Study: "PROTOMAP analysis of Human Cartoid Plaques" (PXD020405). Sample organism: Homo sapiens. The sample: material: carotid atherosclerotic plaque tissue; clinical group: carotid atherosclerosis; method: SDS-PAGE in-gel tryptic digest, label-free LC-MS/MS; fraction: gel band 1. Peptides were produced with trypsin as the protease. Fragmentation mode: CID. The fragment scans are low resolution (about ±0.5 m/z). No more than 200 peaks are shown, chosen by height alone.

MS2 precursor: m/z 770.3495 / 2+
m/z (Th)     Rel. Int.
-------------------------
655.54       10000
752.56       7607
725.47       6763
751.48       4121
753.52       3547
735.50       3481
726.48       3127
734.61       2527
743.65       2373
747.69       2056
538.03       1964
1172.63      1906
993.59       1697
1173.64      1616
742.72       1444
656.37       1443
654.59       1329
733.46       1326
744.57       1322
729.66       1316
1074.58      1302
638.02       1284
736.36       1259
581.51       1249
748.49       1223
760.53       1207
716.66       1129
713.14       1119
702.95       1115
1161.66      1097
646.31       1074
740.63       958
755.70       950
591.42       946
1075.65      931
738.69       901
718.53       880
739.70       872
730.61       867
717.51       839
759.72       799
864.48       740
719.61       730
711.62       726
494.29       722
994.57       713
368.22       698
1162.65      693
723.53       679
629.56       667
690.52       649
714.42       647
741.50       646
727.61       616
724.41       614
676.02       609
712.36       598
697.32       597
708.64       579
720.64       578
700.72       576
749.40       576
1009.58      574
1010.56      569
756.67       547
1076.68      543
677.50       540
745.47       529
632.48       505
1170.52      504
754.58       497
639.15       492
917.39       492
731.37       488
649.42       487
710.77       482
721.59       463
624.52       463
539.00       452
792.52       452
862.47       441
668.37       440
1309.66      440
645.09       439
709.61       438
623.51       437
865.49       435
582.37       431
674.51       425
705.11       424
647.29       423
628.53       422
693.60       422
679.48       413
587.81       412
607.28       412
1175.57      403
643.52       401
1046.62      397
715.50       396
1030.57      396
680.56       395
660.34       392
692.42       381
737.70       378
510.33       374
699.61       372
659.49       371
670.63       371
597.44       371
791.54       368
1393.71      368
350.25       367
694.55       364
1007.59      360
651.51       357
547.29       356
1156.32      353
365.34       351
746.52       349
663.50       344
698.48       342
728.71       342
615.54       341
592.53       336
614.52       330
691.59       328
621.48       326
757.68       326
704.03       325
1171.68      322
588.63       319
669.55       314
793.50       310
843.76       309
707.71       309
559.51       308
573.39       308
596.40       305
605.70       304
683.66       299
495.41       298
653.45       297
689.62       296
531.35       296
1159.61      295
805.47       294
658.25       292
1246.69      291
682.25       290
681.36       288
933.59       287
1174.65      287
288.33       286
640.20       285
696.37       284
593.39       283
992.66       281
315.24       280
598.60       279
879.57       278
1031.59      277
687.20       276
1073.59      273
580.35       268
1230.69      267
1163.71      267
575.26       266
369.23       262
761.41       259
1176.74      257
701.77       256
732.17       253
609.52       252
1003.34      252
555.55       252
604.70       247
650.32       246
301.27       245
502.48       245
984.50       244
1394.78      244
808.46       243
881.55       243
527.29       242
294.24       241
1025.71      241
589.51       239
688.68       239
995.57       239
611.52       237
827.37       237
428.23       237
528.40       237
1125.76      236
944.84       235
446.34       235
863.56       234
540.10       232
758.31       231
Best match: none found
Precursor neutral mass: 1538.684 Da